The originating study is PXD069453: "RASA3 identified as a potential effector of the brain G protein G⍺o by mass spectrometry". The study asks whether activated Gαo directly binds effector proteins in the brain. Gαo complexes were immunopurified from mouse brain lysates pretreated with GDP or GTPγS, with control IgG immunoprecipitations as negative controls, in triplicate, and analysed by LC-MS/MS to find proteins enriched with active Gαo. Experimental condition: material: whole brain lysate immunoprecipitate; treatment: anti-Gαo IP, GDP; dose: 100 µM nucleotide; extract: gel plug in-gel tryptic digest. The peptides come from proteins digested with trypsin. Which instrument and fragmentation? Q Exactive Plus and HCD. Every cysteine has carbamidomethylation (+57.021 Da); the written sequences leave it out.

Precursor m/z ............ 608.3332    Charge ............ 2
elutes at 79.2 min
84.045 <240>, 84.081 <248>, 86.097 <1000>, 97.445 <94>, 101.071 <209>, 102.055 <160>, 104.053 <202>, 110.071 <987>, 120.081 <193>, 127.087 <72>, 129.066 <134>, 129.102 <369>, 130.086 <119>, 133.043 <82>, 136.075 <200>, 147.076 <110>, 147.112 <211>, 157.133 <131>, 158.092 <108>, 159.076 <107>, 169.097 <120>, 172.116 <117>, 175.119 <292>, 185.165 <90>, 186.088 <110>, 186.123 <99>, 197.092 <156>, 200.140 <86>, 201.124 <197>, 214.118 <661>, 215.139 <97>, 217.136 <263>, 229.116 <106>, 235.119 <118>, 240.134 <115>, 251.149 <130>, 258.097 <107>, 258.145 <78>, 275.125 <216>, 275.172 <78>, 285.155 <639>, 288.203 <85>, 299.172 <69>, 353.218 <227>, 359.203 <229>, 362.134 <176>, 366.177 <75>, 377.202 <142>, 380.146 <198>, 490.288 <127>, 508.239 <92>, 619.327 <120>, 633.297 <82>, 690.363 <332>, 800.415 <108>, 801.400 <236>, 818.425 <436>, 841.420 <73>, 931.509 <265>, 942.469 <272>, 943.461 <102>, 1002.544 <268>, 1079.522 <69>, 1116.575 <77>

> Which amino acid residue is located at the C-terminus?
Lysine, written K.

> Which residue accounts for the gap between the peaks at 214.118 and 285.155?
The two peaks differ by 71.037; this matches alanine (A), residue mass 71.037.

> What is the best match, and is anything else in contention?
VNALQAELTEK (high)

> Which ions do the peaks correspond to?
147.112	y1
377.202	y3
490.288	y4
619.327	y5
690.363	y6
818.425	y7
931.509	y8
1002.544	y9
214.118	b2
285.155	b3
129.102	y1-H2O
130.086	y1-NH3
258.145	y2-H2O
800.415	y7-H2O
801.400	y7-NH3
197.092	b2-NH3
186.123	a2
299.172	internal NAL
84.045	imm E-H2O
84.081	imm K-NH3
86.097	imm L/I
101.071	imm Q
102.055	imm E